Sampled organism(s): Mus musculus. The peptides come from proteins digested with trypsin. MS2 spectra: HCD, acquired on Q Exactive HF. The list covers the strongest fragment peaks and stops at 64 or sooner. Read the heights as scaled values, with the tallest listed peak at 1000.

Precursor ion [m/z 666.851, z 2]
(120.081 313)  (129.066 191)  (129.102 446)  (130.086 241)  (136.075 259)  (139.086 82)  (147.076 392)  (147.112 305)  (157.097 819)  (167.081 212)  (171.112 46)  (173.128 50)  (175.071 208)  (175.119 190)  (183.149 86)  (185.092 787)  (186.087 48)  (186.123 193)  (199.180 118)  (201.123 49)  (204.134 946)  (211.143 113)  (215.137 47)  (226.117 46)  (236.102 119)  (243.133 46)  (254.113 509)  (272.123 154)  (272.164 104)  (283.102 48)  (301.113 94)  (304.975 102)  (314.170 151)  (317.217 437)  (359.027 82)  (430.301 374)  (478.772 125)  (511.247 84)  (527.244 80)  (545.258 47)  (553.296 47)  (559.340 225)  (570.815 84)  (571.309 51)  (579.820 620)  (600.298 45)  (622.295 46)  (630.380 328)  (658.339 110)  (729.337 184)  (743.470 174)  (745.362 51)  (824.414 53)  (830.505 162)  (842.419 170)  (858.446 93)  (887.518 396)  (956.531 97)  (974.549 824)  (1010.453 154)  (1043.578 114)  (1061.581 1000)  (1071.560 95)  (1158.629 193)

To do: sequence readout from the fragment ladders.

The precursor's neutral mass is 1331.687 Da, given m/z 666.851 and charge 2+.

y series, C-terminal residue first, counted from water plus a proton (19.018):
y1 147.112: +128.094 = K
y2 204.134: +57.022 = G
y3 317.217: +113.083 = L/I
y4 430.301: +113.084 = L/I
y5 559.340: +129.039 = E
y6 630.380: +71.040 = A
y7 743.470: +113.090 = L/I
y9 887.518: +144.048 = possibly G + S
y10 974.549: +87.031 = S
y11 1061.581: +87.032 = S
y12 1158.629: +97.048 = P
Final y -> MH+: 174.07 = possibly S + S

b-ion series, N-terminus onward, starting at 1.007 (a proton):
b2 175.071: +174.064 = possibly S + S
b3 272.123: +97.052 = P

Reading, N- to C-terminus: <174.064>PSS<144.048>LAELLGK (unresolved stretches are given as masses). Read L as L or I.

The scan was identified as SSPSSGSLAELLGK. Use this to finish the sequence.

174.064 Da is SS, whose residues add up to 174.064.
144.048 Da is GS, whose residues add up to 144.053.
Calculated mass 1331.693 Da; observed 1331.687 Da.

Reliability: confident
Matched peaks:
129.102 y1-H2O
130.086 y1-NH3
147.076 a2
147.112 y1
157.097 int SP-CO
167.081 int SP-H2O
171.112 int LG
173.128 int SL-CO
175.071 b2
185.092 int SP
186.123 y2-H2O
201.123 int SL
204.134 y2
215.137 int EL-CO
243.133 int EL
254.113 b3-H2O
272.123 b3
314.170 int LAE
317.217 y3
430.301 y4
478.772 y10-H2O²⁺
559.340 y5
570.815 y12-H2O²⁺
571.309 y12-NH3²⁺
579.820 y12²⁺
630.380 y6
658.339 prec-NH3²⁺
743.470 y7
887.518 y9
956.531 y10-H2O
974.549 y10
1043.578 y11-H2O
1061.581 y11
1158.629 y12